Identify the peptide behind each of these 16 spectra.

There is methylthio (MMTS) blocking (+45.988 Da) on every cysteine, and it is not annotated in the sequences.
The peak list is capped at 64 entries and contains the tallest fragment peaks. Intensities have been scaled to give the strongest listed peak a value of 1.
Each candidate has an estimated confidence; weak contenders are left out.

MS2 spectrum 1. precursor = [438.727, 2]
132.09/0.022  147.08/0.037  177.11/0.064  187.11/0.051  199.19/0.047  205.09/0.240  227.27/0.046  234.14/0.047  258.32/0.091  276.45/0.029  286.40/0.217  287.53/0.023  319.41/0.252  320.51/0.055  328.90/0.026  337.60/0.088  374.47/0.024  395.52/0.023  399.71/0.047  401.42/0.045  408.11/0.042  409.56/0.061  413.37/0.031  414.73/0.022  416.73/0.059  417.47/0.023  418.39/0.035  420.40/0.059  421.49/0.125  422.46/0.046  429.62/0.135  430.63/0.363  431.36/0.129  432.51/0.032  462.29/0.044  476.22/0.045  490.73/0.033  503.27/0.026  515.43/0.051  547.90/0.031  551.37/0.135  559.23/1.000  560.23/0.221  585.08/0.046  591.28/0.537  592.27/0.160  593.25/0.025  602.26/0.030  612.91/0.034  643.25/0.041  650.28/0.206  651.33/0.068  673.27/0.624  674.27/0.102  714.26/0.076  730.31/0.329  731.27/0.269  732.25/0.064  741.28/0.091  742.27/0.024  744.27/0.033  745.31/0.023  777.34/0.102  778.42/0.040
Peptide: VWDLESK
Est. probability: 0.90
Modified residues: none | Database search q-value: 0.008 | Species: Bemisia tabaci | Residues the ladder does not order: L4-E5
Identified fragments: 591.28 is y5, 430.63 is prec-NH3 2+, 730.31 is b6, 592.27 is y5 13C, 429.62 is prec-H2O 2+, 777.34 is y6, 258.32 is a2, 234.14 is y2, 476.22 is y4, 643.25 is b5, 778.42 is y6 13C, 147.08 is y1

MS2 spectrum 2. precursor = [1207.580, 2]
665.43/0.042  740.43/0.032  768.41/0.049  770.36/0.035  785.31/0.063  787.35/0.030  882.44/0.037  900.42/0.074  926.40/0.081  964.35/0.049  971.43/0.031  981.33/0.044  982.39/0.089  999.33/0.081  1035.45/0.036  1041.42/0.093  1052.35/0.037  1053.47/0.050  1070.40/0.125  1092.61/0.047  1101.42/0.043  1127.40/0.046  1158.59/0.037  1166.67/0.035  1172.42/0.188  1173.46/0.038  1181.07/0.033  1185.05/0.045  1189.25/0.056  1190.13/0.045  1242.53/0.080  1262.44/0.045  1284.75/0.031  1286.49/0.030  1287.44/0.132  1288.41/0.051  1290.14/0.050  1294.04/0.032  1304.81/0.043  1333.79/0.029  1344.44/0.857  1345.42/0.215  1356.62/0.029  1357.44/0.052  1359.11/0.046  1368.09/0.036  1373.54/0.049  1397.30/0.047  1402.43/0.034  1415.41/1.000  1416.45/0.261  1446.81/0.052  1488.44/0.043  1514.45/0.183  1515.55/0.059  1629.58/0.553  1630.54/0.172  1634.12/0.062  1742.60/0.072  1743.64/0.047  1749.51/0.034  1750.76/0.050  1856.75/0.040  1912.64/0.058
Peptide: LVTDENIDVAGDMDNFYEILK
Est. probability: 0.99
Modified residues: none | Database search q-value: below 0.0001 | Species: Bemisia tabaci | Residues the ladder does not order: L1-V2, T3-E5, N15-F16, E18-K21
Identified fragments: 1415.41 is y12, 1344.44 is y11, 1629.58 is y14, 1416.45 is y12 13C, 1345.42 is y11 13C, 1172.42 is y9, 1514.45 is y13, 1630.54 is y14 13C, 1287.44 is y10, 1070.40 is b10, 1041.42 is y8, 982.39 is b9-NH3, 999.33 is b9, 926.40 is y7, 1242.53 is b12, 900.42 is b8, 1742.60 is y15, 785.31 is b7, 1515.55 is y13 13C, 1912.64 is b17, 1288.41 is y10 13C, 1053.47 is b10-NH3, 1373.54 is b13, 1743.64 is y15 13C, 1127.40 is b11, 981.33 is b9-H2O, 1488.44 is b14, 1101.42 is y19 2+, 1856.75 is y16, 1173.46 is y9 13C, 1052.35 is b10-H2O, 1749.51 is b16, 971.43 is a9

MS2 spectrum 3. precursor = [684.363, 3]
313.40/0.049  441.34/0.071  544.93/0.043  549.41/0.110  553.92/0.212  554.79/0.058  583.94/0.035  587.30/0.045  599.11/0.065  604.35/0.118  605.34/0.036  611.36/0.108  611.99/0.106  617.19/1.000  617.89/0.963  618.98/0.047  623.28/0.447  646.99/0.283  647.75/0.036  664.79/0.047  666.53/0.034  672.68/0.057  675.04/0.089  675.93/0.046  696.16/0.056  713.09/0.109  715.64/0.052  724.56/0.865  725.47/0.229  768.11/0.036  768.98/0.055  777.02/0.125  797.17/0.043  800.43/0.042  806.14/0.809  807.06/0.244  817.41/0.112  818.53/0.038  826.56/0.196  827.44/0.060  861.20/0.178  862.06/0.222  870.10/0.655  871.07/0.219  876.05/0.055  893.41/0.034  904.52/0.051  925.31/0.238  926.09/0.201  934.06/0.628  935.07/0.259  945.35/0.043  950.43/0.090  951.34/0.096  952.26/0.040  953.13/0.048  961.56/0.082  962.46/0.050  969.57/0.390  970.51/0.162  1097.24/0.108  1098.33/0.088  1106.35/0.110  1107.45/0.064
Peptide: IAQQYGGVKPEEMTKFPK
Est. probability: 0.90
Modified residues: none | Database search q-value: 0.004 | Species: Bemisia tabaci | Residues the ladder does not order: G7-V8, P10-F16
Identified fragments: 617.89 is y10 2+, 724.56 is y13 2+, 806.14 is y14 2+, 870.10 is y15 2+, 934.06 is y16 2+, 623.28 is y16 3+, 969.57 is y17 2+, 646.99 is y17 3+, 553.92 is y9 2+, 604.35 is b5, 817.41 is b8, 1106.35 is y9, 441.34 is b4, 1107.45 is y9 13C, 696.16 is y12 2+, 904.52 is b16 2+, 953.13 is b17 2+, 587.30 is b5-NH3, 945.35 is b9, 800.43 is b8-NH3, 818.53 is b8 13C, 605.34 is b5 13C

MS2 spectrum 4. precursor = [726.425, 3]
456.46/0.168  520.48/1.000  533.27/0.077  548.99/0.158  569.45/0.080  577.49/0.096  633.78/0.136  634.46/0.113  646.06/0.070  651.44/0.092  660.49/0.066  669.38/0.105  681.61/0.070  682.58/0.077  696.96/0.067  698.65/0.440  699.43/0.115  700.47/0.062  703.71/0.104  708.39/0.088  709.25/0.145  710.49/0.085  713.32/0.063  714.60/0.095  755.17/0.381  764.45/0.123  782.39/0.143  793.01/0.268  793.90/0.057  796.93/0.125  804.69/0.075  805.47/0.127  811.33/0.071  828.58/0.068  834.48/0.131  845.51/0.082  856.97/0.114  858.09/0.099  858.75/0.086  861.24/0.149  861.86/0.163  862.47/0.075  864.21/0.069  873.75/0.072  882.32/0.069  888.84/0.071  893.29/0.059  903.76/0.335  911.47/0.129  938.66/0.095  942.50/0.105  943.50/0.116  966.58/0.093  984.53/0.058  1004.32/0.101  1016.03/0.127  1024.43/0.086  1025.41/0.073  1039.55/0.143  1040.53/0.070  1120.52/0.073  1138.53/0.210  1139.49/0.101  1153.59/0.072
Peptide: GLGGSPSLLEIGGPPYLLPLVK
Est. probability: 0.99
Modified residues: none | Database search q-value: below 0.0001 | Species: Bemisia tabaci | Residues the ladder does not order: G1-L2, G3-S5, P6-L8, L18-V21
Identified fragments: 520.48 is y9 2+, 698.65 is y13 2+, 755.17 is y14 2+, 903.76 is y17 2+, 1138.53 is b13, 548.99 is y10 2+, 782.39 is b9, 1039.55 is y9, 633.78 is y12 2+, 911.47 is b10, 1016.03 is b21 2+, 764.45 is b9-H2O, 669.38 is b8, 942.50 is y8, 1139.49 is b13 13C, 1004.32 is y20 2+, 577.49 is y11 2+, 966.58 is b20 2+ or y19-H2O 2+, 845.51 is y7, 569.45 is y5, 682.58 is y6, 1153.59 is y11, 1040.53 is y9 13C, 828.58 is y7-NH3

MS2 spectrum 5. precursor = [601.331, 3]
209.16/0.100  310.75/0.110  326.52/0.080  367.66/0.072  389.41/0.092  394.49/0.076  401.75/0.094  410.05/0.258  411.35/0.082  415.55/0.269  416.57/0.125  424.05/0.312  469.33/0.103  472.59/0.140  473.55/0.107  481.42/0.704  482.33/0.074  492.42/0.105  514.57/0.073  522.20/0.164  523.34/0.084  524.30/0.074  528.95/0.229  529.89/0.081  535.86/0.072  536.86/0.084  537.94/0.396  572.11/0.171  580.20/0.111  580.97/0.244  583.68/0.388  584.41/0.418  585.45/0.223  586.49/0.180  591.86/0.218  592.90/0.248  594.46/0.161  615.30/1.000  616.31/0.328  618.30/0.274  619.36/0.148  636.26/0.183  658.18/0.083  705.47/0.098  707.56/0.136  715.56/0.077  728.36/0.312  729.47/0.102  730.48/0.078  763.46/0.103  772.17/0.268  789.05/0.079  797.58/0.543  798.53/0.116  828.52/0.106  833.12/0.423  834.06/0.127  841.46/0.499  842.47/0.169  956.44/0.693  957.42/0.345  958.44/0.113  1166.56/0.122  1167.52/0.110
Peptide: HAANKNPLDLIPELEK
Est. probability: 0.99
Modified residues: none | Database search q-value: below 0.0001 | Species: Bemisia tabaci | Residues the ladder does not order: A3-K5, P12-E13, L14-E15
Identified fragments: 615.30 is y5, 481.42 is b9 2+, 956.44 is y8, 797.58 is y14 2+, 841.46 is y7, 833.12 is y15 2+, 537.94 is b10 2+, 583.68 is y10 2+, 957.42 is y8 13C, 616.31 is y5 13C, 728.36 is y6, 424.05 is b8 2+, 618.30 is b6-H2O, 528.95 is b10-H2O 2+, 636.26 is b6, 842.47 is y7 13C, 522.20 is b5, 594.46 is b11 2+, 619.36 is b6-H2O 13C, 707.56 is b13 2+, 1166.56 is y10, 1167.52 is y10 13C, 828.52 is b15 2+, 729.47 is y6 13C, 209.16 is b2, 367.66 is b7 2+

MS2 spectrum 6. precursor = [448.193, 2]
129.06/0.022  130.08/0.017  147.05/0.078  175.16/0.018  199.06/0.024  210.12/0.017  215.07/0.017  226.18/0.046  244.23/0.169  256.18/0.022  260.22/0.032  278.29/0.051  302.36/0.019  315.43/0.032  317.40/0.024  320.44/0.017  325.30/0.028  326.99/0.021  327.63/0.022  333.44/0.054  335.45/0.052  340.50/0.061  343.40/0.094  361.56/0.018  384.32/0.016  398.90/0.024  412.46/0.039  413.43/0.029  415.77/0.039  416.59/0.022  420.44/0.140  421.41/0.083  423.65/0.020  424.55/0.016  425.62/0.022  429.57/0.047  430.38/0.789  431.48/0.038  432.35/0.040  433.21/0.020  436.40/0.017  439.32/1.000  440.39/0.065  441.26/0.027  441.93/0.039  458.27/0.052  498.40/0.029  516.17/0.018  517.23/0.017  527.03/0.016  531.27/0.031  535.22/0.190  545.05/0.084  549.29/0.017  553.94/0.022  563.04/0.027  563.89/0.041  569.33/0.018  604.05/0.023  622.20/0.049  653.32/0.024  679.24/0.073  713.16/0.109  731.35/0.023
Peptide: ESGSDSWK
Est. probability: 0.99
Modified residues: none | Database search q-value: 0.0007 | Species: Bemisia tabaci | Residues the ladder does not order: E1-S2, D5-W7
Identified fragments: 439.32 is prec-H2O 2+, 535.22 is y4, 545.05 is b6-H2O, 147.05 is y1, 679.24 is y6, 622.20 is y5, 199.06 is b2-H2O, 129.06 is y1-H2O

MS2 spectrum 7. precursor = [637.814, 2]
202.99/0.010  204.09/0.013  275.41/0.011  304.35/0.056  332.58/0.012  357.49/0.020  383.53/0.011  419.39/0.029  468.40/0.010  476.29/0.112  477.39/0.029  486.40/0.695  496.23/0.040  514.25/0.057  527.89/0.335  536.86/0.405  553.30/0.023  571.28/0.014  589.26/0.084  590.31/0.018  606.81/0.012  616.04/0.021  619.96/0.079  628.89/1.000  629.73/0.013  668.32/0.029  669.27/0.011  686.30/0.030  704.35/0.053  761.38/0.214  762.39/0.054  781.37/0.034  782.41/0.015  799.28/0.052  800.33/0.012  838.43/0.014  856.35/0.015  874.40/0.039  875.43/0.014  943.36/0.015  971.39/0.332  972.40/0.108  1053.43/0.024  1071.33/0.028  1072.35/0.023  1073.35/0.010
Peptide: SDTPLGDIGSGAGK
Est. probability: 0.99
Modified residues: none | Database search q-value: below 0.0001 | Species: Bemisia tabaci | Residues the ladder does not order: S1-D2, S10-A12, G13-K14
Identified fragments: 628.89 is prec-H2O 2+, 486.40 is y11 2+, 536.86 is y12 2+, 527.89 is y12-H2O 2+, 971.39 is y11, 761.38 is y9, 476.29 is y6, 972.40 is y11 13C, 589.26 is y7, 514.25 is b5, 304.35 is b3, 762.39 is y9 13C, 704.35 is y8, 799.28 is b8, 496.23 is b5-H2O, 874.40 is y10, 781.37 is b8-H2O, 477.39 is y6 13C, 668.32 is b7-H2O, 419.39 is y5, 1071.33 is b12, 1053.43 is b12-H2O, 553.30 is b6-H2O, 1072.35 is b12 13C, 590.31 is y7 13C, 782.41 is b8-H2O 13C, 875.43 is y10 13C, 800.33 is b8 13C, 669.27 is b7-H2O 13C

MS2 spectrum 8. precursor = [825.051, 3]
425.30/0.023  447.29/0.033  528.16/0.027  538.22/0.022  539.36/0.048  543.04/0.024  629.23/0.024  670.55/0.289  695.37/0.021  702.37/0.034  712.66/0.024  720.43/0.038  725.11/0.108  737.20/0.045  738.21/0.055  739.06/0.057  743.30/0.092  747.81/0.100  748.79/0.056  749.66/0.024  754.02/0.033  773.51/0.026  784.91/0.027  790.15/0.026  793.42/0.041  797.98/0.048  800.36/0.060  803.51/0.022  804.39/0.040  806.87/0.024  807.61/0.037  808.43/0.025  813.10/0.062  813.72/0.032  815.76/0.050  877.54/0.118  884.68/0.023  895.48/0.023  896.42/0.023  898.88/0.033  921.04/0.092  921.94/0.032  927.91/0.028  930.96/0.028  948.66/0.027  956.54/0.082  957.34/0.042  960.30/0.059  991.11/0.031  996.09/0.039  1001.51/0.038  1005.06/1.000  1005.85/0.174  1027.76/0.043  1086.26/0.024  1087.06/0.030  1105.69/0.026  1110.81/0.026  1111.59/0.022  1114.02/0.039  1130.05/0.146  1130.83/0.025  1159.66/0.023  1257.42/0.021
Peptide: LTSYPASPQEAAPSLDEAHDFAR
Est. probability: 0.90
Modified residues: none | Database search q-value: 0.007 | Species: Bemisia tabaci | Residues the ladder does not order: L1-T2, P8-L15, D16-R23
Identified fragments: 1005.06 is y19 2+, 670.55 is y19 3+, 1130.05 is y21 2+, 877.54 is y16 2+, 725.11 is y20 3+, 747.81 is y21-H2O 3+, 921.04 is y17 2+, 956.54 is y18 2+, 960.30 is y8, 720.43 is b7, 702.37 is b7-H2O

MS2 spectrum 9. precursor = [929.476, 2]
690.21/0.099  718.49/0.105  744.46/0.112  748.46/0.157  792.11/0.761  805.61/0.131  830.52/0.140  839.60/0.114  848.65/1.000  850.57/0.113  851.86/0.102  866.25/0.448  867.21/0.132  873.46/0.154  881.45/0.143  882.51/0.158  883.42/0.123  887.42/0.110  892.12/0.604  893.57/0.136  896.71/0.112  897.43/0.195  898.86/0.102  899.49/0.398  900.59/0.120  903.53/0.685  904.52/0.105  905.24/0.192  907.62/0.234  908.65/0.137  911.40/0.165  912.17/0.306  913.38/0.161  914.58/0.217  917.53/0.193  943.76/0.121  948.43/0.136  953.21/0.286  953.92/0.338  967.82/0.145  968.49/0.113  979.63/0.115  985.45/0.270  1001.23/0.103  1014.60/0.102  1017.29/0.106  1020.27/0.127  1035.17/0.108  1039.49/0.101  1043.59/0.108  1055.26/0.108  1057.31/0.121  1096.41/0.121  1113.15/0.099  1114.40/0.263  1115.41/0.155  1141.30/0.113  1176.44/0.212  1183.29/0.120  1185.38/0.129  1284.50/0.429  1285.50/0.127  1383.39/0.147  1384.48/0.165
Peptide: AEAAIEVETAEAVVQAISG
Est. probability: 0.90
Modified residues: none | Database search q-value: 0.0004 | Species: Bemisia tabaci | Residues the ladder does not order: A1-T9, A12-V13, V14-G19
Identified fragments: 1284.50 is b13, 985.45 is b10, 1114.40 is b11, 914.58 is b9, 1115.41 is b11 13C, 873.46 is y9, 1285.50 is b13 13C, 1096.41 is b11-H2O, 744.46 is y8

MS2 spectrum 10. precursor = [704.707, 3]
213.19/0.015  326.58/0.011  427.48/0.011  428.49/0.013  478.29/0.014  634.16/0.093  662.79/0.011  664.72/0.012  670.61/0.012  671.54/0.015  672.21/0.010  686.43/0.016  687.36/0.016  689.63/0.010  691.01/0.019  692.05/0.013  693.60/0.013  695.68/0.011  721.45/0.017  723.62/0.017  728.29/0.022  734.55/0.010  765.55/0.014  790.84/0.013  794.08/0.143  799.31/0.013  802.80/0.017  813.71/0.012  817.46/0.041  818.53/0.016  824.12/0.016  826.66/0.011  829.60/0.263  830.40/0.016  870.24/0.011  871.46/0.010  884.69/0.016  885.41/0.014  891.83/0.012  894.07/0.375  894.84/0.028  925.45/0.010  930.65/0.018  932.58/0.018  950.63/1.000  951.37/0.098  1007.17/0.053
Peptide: VLLEAMDELEVAFSHPLAK
Est. probability: 0.99
Modified residues: none | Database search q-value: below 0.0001 | Residues the ladder does not order: D7-K19
Identified fragments: 950.63 is y17 2+, 894.07 is y16 2+, 829.60 is y15 2+, 794.08 is y14 2+, 634.16 is y17 3+, 1007.17 is y18 2+, 728.29 is y13 2+

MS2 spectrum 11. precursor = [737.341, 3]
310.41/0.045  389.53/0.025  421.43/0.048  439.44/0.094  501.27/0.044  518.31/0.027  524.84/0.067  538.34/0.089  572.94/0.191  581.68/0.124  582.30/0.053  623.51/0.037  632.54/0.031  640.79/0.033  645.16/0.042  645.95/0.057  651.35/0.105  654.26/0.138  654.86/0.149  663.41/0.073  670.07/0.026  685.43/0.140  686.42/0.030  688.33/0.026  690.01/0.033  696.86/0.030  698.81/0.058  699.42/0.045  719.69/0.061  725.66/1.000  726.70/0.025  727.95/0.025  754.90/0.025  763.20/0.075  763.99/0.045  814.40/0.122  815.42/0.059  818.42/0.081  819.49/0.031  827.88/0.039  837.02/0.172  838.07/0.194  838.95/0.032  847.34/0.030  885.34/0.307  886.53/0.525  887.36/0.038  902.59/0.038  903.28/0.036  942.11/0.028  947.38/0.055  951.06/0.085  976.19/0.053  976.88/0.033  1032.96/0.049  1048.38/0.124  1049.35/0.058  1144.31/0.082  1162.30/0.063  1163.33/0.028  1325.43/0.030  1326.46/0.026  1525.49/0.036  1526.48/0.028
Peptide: QLFEGGWENTYAEFVEYK
Est. probability: 0.99
Modified residues: none | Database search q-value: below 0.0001 | Species: Bemisia tabaci | Residues the ladder does not order: Q1-E4, G5-W7, N9-T10, Y17-K18
Identified fragments: 886.53 is b15 2+, 885.34 is y7, 838.07 is y14-H2O 2+, 572.94 is b10-H2O 2+, 837.02 is b14 2+, 685.43 is y5, 654.26 is b11-H2O 2+, 581.68 is b10 2+, 1048.38 is y8, 814.40 is y6, 439.44 is y3, 538.34 is y4, 951.06 is b16 2+, 818.42 is b7 or y13 2+, 663.41 is b11 2+, 524.84 is y8 2+, 815.42 is y6 13C, 698.81 is b12 2+, 1049.35 is y8 13C, 947.38 is b8, 501.27 is b4-NH3, 827.88 is b14-H2O 2+, 1525.49 is b13, 1325.43 is b11, 696.86 is y11 2+, 686.42 is y5 13C, 1526.48 is b13 13C, 518.31 is b4, 1326.46 is b11 13C

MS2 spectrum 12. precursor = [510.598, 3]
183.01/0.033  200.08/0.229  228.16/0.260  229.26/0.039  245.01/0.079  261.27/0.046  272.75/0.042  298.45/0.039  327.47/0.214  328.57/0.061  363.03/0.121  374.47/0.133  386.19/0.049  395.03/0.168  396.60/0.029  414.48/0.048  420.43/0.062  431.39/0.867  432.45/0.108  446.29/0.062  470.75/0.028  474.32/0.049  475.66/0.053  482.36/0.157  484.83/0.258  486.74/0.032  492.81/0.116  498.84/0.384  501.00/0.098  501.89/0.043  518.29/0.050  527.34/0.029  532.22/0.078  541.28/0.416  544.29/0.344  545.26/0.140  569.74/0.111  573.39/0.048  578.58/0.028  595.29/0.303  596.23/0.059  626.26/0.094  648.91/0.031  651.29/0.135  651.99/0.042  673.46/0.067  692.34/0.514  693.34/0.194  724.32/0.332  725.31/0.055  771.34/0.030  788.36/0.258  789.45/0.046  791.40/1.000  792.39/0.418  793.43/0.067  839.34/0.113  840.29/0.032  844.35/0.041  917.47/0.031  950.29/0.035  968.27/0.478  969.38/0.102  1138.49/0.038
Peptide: EVDRLEDELGLNK
Est. probability: 0.99
Modified residues: none | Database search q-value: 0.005 | Species: Bemisia tabaci | Residues the ladder does not order: E1-V2, D3-L5
Identified fragments: 431.39 is y4, 692.34 is b12 2+, 541.28 is b9-H2O 2+, 544.29 is y5, 595.29 is b5-H2O, 788.36 is y7, 484.83 is b8-H2O 2+, 395.03 is y7 2+, 482.36 is b4-H2O, 545.26 is y5 13C, 651.29 is y11 2+, 374.47 is y3, 839.34 is b7-H2O, 569.74 is b10-H2O 2+, 432.45 is y4 13C, 626.26 is b11-H2O 2+, 673.46 is y6, 596.23 is b5-H2O 13C, 261.27 is y2, 789.45 is y7 13C, 272.75 is y5 2+, 840.29 is b7-H2O 13C, 917.47 is y8, 527.34 is y5-NH3

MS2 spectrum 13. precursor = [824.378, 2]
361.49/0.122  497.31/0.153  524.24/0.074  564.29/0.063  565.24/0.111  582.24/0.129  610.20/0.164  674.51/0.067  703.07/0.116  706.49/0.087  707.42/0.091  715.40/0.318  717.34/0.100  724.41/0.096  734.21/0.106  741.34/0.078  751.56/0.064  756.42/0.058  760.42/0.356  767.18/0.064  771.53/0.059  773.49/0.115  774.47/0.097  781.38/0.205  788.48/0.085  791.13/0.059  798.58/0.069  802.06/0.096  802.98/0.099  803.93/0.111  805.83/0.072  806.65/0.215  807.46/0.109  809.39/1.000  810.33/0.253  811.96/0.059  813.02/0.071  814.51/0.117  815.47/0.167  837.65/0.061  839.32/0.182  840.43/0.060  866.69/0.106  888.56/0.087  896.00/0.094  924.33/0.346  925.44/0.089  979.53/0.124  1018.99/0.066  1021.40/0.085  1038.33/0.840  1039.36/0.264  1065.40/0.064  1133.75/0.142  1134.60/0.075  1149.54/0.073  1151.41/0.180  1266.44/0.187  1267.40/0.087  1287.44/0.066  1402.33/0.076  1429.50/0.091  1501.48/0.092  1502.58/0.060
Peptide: FAYDINDPSTYDVK
Est. probability: 0.99
Modified residues: none | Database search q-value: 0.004 | Species: Bemisia tabaci | Residues the ladder does not order: F1-A2, P8-T10
Identified fragments: 809.39 is y7, 1038.33 is y9, 924.33 is y8, 715.40 is y12 2+, 1039.36 is y9 13C, 810.33 is y7 13C, 1266.44 is y11, 839.32 is b7, 1151.41 is y10, 815.47 is prec-H2O 2+, 610.20 is b5, 497.31 is b4, 582.24 is a5, 724.41 is b6, 1501.48 is b13, 1429.50 is y12, 925.44 is y8 13C, 1267.40 is y11 13C, 706.49 is y12-H2O 2+ or b6-H2O, 1021.40 is y9-NH3, 1402.33 is b12, 524.24 is y4, 1287.44 is b11, 1502.58 is b13 13C, 840.43 is b7 13C, 791.13 is y7-H2O

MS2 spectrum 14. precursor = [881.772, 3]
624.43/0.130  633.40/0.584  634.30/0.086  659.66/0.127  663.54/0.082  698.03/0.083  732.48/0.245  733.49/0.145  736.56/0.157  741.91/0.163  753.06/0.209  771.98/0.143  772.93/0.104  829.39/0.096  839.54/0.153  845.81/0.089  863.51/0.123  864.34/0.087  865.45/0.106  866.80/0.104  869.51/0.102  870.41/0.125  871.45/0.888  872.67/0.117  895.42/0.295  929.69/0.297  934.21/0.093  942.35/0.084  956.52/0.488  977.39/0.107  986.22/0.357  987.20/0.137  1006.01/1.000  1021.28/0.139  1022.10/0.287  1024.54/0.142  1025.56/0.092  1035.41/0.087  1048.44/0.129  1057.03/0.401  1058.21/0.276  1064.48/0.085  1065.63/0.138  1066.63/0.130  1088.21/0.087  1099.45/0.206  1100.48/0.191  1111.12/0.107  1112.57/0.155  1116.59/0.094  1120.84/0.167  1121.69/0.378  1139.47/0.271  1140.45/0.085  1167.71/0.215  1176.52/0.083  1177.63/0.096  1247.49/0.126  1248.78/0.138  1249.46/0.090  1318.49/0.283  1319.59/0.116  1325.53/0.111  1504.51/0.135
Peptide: LEGPVAGNFYQAAWDEYVPILYK
Est. probability: 0.90
Modified residues: none | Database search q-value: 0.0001 | Residues the ladder does not order: L1-Y10, P19-I20, Y22-K23
Identified fragments: 1006.01 is b18 2+, 633.40 is y5, 956.52 is b17 2+, 895.42 is y7, 1318.49 is b13, 1139.47 is y9, 732.48 is y6, 1167.71 is b21 2+, 753.06 is b14 2+, 733.49 is y6 13C, 1024.54 is y8, 1504.51 is b14, 624.43 is b12 2+ or b7, 1048.44 is b10, 659.66 is b13 2+, 1247.49 is b12, 1319.59 is b13 13C, 1325.53 is y10, 1111.12 is b20 2+, 1025.56 is y8 13C, 634.30 is y5 13C, 1140.45 is y9 13C, 1176.52 is b11

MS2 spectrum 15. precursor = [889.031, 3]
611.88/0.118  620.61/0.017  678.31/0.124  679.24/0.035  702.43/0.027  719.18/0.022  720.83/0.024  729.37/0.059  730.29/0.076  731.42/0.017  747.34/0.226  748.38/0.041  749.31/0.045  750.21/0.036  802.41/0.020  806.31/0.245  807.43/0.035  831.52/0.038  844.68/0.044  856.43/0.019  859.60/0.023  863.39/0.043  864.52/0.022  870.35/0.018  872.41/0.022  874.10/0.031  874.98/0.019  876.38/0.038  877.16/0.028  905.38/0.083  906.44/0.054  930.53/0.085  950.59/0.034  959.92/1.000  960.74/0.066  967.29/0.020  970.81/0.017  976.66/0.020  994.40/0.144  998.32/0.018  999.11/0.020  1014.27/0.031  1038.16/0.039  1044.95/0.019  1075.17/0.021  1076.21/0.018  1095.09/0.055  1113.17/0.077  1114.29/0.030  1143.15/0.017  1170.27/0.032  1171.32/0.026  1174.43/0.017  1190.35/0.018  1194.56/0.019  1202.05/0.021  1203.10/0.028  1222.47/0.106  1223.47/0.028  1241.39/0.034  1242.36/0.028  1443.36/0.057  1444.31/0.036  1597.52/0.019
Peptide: CDVINGVPTCSCLPGYVGAPLSGCR
Est. probability: 0.90
Modified residues: only the fixed ones | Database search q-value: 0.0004 | Species: Bemisia tabaci | Residues the ladder does not order: C1-I4, N5-V7, P8-L13, P14-G15, P20-R25
Identified fragments: 959.92 is y18 2+, 806.31 is y8, 747.34 is b7, 994.40 is b19 2+, 678.31 is y6, 611.88 is y12 2+, 1222.47 is y12, 930.53 is b17 2+, 905.38 is y9, 730.29 is b7-NH3, 729.37 is b7-H2O, 1443.36 is b13, 1095.09 is y21 2+, 906.44 is y9 13C, 749.31 is y7, 748.38 is b7 13C, 1444.31 is b13 13C, 679.24 is y6 13C, 807.43 is y8 13C, 1223.47 is y12 13C, 1597.52 is b15, 731.42 is b7-NH3 13C

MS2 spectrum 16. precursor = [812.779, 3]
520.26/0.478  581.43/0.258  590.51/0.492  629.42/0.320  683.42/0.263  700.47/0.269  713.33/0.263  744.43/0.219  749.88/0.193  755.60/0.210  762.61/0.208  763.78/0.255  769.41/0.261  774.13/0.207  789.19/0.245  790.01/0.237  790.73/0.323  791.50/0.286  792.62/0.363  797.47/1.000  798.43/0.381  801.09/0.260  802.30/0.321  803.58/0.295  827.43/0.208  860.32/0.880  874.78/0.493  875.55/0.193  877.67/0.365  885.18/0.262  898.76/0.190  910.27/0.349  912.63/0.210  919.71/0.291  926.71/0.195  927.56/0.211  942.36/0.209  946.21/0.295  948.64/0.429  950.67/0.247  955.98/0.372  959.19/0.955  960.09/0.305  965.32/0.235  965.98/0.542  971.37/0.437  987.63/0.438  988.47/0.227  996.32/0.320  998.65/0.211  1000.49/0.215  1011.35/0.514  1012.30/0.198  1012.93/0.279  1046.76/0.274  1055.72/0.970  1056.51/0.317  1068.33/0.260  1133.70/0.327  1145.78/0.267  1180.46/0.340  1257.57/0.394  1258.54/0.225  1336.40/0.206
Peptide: GLGVTLAQIFKEPATINYPFEK
Est. probability: 0.99
Modified residues: none | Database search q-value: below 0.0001 | Species: Bemisia tabaci | Residues the ladder does not order: G1-L2, G3-V4, T5-L6, A7-I9, K11-E12, P13-A14, P19-E21
Identified fragments: 797.47 is y6, 1055.72 is y18 2+, 959.19 is b18 2+, 1011.35 is y8, 520.26 is y4, 948.64 is y16 2+, 1257.57 is b12, 798.43 is y6 13C, 877.67 is b17 2+, 792.62 is y13 2+, 910.27 is y7, 1133.70 is y20 2+, 629.42 is b12 2+, 1145.78 is b21 2+, 683.42 is y5, 713.33 is b14 2+, 763.78 is b15 2+, 1258.54 is b12 13C, 1000.49 is b10, 998.65 is b19-H2O 2+, 1012.30 is y8 13C

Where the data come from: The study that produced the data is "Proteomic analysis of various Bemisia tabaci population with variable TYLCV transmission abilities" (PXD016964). The sample was taken from Bemisia tabaci. Adults ground in liquid nitrogen, TCA-acetone precipitation, urea solubilisation, DTT reduction, MMTS blocking, trypsin digestion, SPE desalting; nanoLC C18 on LTQ Orbitrap Velos, top-10 DDA, triplicate injections with blanks. Experimental condition: material: whole adult insects; medium: cotton seedlings. The protein sample was treated with trypsin for digestion. Mass spectrometer: LTQ Orbitrap Velos. Expect fragment mass errors of up to 0.5 m/z.